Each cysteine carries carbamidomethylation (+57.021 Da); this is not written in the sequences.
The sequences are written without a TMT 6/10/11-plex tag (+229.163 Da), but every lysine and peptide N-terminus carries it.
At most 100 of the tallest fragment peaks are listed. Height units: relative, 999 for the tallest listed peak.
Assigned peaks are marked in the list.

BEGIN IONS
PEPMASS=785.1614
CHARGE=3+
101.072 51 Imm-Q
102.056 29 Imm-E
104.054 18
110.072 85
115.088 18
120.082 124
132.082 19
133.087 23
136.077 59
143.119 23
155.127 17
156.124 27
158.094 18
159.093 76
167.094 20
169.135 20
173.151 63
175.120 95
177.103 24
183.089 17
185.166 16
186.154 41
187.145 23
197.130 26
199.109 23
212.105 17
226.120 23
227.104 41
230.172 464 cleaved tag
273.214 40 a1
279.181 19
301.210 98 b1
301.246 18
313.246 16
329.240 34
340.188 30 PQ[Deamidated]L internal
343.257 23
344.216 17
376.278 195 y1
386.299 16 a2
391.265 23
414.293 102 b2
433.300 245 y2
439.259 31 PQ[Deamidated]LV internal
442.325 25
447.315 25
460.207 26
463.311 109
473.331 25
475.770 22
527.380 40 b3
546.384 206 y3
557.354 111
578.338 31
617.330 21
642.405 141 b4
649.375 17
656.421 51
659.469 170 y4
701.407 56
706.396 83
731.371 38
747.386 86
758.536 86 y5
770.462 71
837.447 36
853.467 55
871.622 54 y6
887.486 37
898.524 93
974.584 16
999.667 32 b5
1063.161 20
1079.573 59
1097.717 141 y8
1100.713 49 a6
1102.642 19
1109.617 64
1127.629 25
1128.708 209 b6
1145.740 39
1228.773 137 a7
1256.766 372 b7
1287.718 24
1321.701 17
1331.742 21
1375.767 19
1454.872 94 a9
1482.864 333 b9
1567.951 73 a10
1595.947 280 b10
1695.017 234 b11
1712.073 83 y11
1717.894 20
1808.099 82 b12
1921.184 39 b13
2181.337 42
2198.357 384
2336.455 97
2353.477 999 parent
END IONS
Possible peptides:
#1 ALIDKEQPQ[Deamidated]LVILGK (prob. 99%)
PTMs: deamidation on Q9
Elemental formula: C100[13C]12H192N21[15N]3O29
Backbone bonds with an ion: 13 of 14
Measured neutral mass: 2352.462 Da

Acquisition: Source organism: Cupriavidus necator H16. The proteins underwent trypsin digestion. Note that the instrument was Q Exactive. Peaks come from MaxQuant's processed lists, in which most multiply charged fragments are given as 1+.